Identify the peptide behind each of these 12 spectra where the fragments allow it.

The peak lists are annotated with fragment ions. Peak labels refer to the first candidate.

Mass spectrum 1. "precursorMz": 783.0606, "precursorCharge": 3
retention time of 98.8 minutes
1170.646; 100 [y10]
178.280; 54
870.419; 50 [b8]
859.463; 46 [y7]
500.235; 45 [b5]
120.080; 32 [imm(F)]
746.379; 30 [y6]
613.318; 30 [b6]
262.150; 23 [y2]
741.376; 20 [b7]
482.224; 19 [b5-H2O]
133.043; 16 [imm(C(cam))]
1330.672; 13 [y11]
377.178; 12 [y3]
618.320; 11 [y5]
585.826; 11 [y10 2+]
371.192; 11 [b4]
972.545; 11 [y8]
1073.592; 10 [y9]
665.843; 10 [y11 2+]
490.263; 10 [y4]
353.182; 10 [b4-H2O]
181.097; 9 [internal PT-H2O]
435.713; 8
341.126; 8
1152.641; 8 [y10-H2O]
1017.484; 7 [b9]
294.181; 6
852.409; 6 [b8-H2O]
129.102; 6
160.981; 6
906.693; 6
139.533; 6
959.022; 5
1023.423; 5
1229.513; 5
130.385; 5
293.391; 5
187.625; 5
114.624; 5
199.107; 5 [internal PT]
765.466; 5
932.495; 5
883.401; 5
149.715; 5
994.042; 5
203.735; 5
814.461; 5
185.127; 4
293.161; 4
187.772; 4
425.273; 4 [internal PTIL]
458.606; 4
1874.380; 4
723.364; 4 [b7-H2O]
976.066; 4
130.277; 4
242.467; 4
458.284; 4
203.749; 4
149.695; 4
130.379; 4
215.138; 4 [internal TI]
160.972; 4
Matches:
1. [Delta:H(2)C(2)]-IGSSELQEFC[Carbamidomethyl]PTILQQLDSR (fairly confident, 85%)
Monoisotopic mass: 2346.1526 Da
Precursor mass error: +3.2 ppm
Backbone bonds with an ion: 15 of 19

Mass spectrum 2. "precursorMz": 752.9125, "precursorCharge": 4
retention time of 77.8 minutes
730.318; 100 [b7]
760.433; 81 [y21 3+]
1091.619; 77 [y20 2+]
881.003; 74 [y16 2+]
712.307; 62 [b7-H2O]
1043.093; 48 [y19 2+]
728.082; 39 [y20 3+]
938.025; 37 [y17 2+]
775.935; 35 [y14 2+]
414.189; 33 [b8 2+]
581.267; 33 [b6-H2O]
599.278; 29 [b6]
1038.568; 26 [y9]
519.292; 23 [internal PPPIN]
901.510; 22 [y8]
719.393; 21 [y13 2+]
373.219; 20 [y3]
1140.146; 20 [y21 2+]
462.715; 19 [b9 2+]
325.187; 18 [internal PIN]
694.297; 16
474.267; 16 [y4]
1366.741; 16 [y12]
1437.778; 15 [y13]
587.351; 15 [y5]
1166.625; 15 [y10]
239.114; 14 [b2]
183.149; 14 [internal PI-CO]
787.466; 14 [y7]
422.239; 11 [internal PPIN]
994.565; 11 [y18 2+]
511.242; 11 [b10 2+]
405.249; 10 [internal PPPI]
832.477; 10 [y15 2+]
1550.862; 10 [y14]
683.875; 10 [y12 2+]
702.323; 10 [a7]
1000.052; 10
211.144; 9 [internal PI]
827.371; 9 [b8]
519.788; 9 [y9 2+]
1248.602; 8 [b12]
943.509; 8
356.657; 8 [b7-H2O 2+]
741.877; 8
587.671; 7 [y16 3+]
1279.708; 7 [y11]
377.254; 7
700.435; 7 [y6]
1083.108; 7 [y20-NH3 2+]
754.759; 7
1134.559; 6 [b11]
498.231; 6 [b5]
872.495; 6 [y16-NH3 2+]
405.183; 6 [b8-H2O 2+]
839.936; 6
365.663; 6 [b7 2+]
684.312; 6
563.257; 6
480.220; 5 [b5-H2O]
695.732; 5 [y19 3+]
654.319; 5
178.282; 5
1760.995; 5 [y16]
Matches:
1. THSTATMPPPINPILASLQHNSILTPTR (fairly confident, 90%)
Monoisotopic mass: 3007.5913 Da
Precursor mass error: +9.8 ppm
Backbone bonds with an ion: 22 of 27

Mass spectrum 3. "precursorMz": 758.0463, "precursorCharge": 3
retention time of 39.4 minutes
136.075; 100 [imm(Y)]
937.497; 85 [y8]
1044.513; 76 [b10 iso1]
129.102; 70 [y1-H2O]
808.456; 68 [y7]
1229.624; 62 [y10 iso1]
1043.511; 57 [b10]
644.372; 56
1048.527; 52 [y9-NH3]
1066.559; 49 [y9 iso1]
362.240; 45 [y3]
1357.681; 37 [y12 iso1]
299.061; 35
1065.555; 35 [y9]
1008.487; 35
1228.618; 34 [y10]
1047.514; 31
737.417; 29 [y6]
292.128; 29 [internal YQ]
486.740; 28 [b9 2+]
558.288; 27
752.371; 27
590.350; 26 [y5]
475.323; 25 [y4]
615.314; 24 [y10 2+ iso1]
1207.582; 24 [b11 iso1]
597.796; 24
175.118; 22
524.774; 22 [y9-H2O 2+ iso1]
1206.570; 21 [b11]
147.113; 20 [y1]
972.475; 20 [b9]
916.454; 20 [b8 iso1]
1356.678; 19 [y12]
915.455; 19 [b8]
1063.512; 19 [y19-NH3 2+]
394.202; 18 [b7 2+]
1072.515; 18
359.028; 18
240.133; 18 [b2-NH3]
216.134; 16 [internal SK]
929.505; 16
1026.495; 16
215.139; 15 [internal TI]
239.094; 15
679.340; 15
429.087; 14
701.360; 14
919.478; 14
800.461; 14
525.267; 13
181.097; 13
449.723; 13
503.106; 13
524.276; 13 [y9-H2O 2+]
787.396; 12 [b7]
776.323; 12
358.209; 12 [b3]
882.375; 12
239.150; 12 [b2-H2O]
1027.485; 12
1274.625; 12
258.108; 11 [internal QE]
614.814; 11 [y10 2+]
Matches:
1. KQTIDNSQGAYQEAFDISKK selected as M+1 (fairly confident, 90%)
Monoisotopic mass: 2270.1179 Da
Backbone bonds with an ion: 13 of 19

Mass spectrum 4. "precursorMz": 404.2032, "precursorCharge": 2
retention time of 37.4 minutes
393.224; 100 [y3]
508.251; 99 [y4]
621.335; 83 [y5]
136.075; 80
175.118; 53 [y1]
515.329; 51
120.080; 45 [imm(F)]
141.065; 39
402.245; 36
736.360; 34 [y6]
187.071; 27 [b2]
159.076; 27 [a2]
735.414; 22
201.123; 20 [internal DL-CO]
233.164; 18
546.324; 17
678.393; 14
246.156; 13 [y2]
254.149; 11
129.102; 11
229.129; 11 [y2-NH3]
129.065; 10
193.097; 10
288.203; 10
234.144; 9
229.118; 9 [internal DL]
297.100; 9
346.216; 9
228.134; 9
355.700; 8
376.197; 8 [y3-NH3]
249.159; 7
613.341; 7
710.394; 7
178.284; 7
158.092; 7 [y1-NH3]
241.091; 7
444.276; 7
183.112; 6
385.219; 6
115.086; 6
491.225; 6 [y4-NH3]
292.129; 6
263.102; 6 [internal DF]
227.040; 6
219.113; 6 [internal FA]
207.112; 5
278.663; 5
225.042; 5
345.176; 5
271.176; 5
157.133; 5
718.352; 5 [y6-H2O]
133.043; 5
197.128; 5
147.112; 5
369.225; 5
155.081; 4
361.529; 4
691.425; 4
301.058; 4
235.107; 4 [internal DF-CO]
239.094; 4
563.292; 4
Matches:
1. ADLDFAR (confident, 99%)
Monoisotopic mass: 806.3923 Da
Precursor mass error: -0.5 ppm
Backbone bonds with an ion: 6 of 6
Peptide ends: one end was not made by the enzyme

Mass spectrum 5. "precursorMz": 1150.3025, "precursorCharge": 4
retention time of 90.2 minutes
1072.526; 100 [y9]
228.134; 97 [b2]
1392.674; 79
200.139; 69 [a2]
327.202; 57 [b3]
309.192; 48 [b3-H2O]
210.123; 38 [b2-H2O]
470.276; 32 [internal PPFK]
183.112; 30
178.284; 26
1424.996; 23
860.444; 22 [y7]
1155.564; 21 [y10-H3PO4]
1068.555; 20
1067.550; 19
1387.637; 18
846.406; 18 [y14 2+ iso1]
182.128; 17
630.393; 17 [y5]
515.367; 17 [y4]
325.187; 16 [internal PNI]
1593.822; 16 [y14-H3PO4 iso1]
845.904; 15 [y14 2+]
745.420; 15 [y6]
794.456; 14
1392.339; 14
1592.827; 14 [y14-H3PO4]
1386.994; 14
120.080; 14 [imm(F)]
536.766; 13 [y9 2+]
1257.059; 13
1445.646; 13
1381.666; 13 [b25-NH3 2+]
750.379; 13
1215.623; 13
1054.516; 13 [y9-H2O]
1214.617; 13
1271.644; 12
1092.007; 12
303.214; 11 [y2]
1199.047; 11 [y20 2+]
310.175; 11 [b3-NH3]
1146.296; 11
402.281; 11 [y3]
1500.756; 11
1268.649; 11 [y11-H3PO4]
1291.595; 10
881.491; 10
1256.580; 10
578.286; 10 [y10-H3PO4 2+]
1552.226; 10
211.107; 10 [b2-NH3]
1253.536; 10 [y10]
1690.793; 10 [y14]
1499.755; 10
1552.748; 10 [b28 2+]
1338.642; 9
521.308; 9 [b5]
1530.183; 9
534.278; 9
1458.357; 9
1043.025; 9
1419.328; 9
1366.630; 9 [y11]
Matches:
1. QVVPPFKPNISGEFGLDNFDSQFTNEPVQLT[Phospho]PDDDDIVRK (fairly confident, 90%)
Monoisotopic mass: 4597.1690 Da
Precursor mass error: +2.6 ppm
Backbone bonds with an ion: 15 of 39

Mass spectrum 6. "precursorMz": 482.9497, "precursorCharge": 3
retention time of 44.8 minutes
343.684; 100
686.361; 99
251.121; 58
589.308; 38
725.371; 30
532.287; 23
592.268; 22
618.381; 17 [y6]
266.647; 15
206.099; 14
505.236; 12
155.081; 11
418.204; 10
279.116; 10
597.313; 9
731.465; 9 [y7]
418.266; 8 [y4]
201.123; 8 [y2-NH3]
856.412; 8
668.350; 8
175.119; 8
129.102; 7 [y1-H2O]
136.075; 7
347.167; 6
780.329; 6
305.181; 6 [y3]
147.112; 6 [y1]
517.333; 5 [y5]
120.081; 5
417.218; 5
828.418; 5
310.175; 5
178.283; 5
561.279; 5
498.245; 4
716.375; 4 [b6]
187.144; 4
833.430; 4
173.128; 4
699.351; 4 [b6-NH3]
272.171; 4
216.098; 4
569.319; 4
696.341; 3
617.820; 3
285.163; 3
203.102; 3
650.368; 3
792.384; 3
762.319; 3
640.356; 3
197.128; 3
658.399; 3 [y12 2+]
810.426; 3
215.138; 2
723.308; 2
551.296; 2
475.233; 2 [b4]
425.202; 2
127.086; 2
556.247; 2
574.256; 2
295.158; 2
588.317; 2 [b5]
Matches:
1. MKSQLQITVISAK (fairly confident, 90%)
Monoisotopic mass: 1445.8276 Da
Precursor mass error: -0.2 ppm
Backbone bonds with an ion: 9 of 12
Peptide ends: one end was not made by the enzyme

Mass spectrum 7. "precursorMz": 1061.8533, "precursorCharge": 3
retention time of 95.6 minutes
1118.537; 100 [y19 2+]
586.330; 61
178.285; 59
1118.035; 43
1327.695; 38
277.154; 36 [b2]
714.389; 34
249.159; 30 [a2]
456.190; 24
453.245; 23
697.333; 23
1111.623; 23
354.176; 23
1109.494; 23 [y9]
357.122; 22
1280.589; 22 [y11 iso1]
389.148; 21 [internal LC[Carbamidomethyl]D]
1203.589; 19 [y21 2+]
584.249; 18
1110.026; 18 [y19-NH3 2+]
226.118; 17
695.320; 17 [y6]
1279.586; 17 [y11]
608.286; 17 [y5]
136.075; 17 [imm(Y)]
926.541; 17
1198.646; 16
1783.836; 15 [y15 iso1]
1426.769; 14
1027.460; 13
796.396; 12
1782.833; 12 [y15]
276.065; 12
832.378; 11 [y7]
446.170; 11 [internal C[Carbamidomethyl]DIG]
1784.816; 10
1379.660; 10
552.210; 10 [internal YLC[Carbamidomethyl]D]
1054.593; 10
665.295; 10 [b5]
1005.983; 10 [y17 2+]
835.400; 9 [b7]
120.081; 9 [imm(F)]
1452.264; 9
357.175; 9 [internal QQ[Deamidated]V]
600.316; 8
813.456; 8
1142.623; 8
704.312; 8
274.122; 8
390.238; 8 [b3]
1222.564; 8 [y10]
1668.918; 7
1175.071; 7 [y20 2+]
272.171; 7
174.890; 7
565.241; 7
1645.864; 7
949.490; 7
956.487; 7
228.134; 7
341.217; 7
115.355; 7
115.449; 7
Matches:
1. IYLC[Carbamidomethyl]DIGIPQQ[Deamidated]VFQEVGINYHSPFGC[Carbamidomethyl]K (doubtful, 35%)
2. IYLC[Carbamidomethyl]DIGIPQQVFQEVGINYHSPFGC[Carbamidomethyl]K selected as M+1 (doubtful, 25%)
3. IYLC[Carbamidomethyl]DIGIPQQVFQ[Deamidated]EVGINYHSPFGC[Carbamidomethyl]K (doubtful, 20%)
4. IYLC[Carbamidomethyl]DIGIPQ[Deamidated]QVFQEVGINYHSPFGC[Carbamidomethyl]K (doubtful, 15%)

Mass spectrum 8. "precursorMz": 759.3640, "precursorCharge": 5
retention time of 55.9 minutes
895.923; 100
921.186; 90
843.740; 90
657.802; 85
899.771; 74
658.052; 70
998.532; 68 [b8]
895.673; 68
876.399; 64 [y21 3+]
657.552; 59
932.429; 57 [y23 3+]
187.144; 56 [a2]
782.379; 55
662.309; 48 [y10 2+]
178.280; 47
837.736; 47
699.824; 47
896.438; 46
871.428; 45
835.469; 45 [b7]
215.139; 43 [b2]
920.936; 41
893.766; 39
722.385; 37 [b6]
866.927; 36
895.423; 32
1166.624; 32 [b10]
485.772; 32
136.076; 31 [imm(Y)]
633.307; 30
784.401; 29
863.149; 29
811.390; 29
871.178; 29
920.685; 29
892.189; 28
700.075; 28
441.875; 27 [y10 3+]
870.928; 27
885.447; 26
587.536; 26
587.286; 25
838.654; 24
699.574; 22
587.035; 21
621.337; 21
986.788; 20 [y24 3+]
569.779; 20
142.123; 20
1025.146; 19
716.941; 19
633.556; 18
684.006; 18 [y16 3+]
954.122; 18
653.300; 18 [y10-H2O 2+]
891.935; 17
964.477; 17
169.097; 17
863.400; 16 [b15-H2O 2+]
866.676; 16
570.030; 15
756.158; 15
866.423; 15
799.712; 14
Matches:
1. LTIQEHLYPAPSS[Phospho]PEKEQLLDRRPTEC[Carbamidomethyl]MMSR (doubtful, 35%)
2. LTIQEHLYPAPS[Phospho]SPEKEQLLDRRPTEC[Carbamidomethyl]MMSR (doubtful, 10%)
3. LTIQEHLYPAPSSPEKEQLLDRRPTEC[Carbamidomethyl]MMS[Phospho]R (doubtful, 5%)
Localization is not certain.

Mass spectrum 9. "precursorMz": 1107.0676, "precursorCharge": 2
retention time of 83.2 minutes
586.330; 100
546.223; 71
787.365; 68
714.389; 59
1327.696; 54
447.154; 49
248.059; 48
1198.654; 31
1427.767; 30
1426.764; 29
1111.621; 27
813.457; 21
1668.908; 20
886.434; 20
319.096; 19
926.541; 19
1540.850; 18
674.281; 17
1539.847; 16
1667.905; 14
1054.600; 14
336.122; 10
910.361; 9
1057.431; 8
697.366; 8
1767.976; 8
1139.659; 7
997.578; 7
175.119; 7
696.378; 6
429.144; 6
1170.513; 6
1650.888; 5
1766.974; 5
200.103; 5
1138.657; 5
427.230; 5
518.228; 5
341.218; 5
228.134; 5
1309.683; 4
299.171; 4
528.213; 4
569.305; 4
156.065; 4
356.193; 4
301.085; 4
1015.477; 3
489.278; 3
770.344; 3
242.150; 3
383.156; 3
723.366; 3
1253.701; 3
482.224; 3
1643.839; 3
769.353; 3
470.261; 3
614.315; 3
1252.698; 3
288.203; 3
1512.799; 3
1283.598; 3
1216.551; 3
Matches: unassigned

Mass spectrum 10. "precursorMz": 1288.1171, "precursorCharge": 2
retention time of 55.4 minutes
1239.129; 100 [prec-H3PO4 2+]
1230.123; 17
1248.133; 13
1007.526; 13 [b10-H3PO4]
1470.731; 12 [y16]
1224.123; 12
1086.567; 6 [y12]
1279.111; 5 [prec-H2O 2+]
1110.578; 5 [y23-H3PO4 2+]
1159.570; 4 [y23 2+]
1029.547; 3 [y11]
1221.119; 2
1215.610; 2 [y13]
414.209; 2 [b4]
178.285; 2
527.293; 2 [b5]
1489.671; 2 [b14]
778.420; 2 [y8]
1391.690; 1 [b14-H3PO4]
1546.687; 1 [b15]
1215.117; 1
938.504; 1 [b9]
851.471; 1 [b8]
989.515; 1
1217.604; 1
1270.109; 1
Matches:
1. AADRLPNLSS[Phospho]PSAEGPPGPPSGPAPR (fairly confident, 90%)
Monoisotopic mass: 2574.2228 Da
Precursor mass error: -1.2 ppm
Backbone bonds with an ion: 10 of 25

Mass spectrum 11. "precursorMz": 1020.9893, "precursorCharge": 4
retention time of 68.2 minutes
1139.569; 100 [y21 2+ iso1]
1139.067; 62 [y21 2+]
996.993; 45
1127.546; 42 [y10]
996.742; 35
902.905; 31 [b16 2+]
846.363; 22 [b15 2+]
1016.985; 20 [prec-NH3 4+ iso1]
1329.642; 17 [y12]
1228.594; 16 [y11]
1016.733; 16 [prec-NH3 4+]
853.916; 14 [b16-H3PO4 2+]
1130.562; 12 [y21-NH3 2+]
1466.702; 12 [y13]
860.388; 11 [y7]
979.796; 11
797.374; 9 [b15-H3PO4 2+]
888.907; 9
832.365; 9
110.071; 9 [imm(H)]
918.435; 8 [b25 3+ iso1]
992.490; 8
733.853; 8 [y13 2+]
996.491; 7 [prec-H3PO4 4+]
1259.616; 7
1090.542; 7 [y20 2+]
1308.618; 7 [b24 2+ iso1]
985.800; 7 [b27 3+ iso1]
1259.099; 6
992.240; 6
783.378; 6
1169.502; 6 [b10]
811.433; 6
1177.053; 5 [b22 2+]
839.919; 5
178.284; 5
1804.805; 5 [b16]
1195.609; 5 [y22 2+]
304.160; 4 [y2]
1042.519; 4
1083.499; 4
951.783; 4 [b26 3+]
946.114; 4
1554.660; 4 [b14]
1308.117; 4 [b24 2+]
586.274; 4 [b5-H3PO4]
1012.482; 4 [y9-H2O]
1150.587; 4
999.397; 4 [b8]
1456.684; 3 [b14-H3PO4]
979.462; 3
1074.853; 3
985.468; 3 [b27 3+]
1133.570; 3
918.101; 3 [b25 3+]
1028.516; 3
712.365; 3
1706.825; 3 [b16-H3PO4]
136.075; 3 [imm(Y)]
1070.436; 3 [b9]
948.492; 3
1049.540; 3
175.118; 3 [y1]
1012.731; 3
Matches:
1. LRSC[Carbamidomethyl]S[Phospho]VTDAVAEQGHLPPPSVAYVHTTPGLPSGWEER (tentative, 45%)
2. LRS[Phospho]C[Carbamidomethyl]SVTDAVAEQGHLPPPSVAYVHTTPGLPSGWEER (doubtful, 35%)
3. LRSC[Carbamidomethyl]SVT[Phospho]DAVAEQGHLPPPSVAYVHTTPGLPSGWEER (doubtful, 10%)
Localization is not certain.

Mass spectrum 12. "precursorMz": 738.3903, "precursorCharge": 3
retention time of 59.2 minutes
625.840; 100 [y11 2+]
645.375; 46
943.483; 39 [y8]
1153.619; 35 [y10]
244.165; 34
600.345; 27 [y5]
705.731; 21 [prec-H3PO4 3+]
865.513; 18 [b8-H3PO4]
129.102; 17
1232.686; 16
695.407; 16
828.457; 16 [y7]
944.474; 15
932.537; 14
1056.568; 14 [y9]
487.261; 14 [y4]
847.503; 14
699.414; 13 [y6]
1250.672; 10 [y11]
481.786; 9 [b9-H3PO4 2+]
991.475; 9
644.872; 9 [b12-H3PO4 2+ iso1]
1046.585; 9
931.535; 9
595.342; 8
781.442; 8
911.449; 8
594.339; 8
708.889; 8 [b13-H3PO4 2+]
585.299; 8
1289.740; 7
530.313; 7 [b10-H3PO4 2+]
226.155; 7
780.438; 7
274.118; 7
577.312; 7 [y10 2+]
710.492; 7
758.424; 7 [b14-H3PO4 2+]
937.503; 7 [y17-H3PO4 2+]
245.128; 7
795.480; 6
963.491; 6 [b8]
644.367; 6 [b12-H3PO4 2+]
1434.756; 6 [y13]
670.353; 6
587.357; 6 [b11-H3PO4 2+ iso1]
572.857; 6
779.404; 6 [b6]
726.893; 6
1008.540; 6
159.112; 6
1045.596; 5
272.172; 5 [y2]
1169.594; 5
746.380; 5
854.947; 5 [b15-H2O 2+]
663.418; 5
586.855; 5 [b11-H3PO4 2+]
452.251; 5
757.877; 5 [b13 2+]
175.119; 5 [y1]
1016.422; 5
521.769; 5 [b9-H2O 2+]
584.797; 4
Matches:
1. KLLS[Phospho]KEPSPPIDEVINTPR (fairly confident, 95%)
Monoisotopic mass: 2212.1504 Da
Precursor mass error: -0.6 ppm
Backbone bonds with an ion: 11 of 18

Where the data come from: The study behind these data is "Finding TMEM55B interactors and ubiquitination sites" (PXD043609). The specimen is from Homo sapiens. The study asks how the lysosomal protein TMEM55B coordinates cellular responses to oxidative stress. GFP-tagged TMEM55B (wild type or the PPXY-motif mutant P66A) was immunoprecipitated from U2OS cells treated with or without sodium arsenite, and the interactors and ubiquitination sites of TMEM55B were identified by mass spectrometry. Experimental condition: strain: U2OS; material: cells; genotype: overexpression of TMEM55B-GFP; extract: GFP immunoprecipitation, gel bands. Digestion of the proteins employed trypsin. Instrument: Orbitrap Fusion Lumos (fragmentation by HCD).